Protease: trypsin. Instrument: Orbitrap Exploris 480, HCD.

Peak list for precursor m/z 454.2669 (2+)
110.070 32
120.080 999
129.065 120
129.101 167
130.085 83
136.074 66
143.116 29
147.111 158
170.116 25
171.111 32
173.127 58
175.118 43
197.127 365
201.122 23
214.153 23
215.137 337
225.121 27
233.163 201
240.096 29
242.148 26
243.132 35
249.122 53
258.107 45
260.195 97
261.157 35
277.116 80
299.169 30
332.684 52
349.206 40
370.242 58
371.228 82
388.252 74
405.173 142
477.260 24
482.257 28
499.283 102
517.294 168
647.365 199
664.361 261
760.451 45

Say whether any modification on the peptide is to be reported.
None to report.

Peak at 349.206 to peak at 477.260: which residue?
The step is 128.054; glutamine (Q) has residue mass 128.059 and matches it.

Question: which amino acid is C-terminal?
K (lysine).

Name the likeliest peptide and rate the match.
FLGIQTTK 0.98

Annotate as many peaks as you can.
120.08 -> immonium F; 233.16 -> a2; 647.37 -> y6; 129.10 -> y1-H2O; 147.11 -> y1; 130.09 -> y1-NH3; 760.45 -> y7; 349.21 -> y3; 261.16 -> b2; 299.17 -> GIQ internal; 477.26 -> y4